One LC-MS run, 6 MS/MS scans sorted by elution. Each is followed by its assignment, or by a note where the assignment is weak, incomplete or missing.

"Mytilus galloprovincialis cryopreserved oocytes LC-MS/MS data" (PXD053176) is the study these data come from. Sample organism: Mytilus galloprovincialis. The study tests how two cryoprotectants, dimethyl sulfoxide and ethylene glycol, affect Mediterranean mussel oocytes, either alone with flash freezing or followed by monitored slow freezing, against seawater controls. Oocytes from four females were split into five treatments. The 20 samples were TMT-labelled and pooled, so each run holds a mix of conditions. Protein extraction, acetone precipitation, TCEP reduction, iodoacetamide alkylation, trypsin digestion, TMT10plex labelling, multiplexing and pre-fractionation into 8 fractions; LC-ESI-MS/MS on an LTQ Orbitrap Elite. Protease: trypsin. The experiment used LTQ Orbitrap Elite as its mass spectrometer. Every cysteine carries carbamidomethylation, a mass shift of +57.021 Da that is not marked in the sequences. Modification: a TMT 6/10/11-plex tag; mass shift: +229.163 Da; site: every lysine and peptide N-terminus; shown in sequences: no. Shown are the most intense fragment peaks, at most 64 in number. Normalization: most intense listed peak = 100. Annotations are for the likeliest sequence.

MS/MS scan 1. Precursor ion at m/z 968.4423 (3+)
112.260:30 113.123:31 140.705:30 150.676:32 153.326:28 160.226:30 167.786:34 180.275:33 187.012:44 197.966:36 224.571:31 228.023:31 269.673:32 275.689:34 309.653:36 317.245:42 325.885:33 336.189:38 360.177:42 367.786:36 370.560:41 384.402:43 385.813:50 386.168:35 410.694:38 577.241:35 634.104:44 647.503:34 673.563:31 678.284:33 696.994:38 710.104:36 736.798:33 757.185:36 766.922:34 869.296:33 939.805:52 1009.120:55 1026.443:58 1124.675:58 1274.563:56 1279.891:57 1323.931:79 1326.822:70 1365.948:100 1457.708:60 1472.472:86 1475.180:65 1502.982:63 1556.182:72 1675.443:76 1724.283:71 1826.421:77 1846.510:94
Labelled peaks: nothing assigned
First choice: unidentified

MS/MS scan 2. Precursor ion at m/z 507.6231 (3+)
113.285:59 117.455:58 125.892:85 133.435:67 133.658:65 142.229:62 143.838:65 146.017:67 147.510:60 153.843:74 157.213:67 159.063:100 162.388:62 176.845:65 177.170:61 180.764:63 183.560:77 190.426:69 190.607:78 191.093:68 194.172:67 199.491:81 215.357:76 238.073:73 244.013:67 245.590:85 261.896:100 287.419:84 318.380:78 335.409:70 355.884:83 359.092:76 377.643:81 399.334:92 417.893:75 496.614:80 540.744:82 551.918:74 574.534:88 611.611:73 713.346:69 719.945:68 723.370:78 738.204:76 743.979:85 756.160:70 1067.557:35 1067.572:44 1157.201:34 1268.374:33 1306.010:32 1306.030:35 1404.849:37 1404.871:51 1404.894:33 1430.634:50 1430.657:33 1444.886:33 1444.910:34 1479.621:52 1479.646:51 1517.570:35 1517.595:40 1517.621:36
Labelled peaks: nothing assigned
First choice: unknown

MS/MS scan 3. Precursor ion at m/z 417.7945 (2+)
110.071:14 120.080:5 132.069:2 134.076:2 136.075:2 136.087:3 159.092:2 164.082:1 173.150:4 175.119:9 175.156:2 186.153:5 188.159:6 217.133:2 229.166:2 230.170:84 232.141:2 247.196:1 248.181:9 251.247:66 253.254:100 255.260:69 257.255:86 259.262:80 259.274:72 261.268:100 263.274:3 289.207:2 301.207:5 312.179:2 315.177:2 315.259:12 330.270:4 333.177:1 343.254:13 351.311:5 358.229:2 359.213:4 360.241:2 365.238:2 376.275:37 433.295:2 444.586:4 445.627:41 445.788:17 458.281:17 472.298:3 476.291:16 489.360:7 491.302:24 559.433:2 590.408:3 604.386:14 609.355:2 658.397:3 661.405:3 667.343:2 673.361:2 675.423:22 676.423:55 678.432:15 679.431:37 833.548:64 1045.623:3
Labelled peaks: nothing assigned
First choice: unassigned

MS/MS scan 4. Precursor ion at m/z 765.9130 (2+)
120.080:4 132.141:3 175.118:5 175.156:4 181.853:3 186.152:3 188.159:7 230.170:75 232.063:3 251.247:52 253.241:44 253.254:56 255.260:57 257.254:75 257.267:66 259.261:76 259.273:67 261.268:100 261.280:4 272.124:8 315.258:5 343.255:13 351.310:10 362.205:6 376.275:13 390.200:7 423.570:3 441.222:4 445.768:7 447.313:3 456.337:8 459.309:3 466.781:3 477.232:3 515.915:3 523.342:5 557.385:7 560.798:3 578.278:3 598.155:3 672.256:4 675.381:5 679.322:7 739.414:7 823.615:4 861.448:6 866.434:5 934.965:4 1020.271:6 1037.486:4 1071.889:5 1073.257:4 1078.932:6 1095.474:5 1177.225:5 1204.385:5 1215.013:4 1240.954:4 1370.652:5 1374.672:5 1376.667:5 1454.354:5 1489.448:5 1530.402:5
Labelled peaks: Imm-F = 120.08; cleaved tag = 230.17; a1 = 362.21; y1 = 376.28; b1 = 390.20; b2 = 477.23; y2 = 523.34; b3 = 578.28; b4 = 679.32; y4 = 739.41
First choice: CSTTISEFK (confidence 0.80)

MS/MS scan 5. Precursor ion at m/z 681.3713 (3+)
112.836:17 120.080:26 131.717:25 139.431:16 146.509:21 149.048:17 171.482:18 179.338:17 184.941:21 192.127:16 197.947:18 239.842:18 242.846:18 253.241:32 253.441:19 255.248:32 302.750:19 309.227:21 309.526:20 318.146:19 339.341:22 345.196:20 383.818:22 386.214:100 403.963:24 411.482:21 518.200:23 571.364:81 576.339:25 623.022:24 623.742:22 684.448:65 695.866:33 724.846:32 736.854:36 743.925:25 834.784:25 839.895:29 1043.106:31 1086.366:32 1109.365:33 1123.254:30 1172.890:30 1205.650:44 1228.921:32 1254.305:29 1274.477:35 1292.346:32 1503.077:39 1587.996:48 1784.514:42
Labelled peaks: b1 = 345.20; y3 = 386.21; b3 = 571.36; b4 = 684.45
First choice: DLLIQLLDDATTDPNR (confidence 0.25)

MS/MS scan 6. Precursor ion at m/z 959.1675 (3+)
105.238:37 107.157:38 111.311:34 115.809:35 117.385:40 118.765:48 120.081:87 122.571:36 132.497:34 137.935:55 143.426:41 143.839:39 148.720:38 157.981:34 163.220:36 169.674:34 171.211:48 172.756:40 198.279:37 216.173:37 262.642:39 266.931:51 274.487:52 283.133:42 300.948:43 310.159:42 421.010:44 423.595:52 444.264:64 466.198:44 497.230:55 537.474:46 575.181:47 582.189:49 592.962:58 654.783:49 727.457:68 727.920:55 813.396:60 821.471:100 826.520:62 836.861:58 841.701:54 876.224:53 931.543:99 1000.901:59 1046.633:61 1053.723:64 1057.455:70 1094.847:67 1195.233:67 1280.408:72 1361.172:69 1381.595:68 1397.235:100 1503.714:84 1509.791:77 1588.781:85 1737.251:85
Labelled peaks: nothing assigned
First choice: unidentified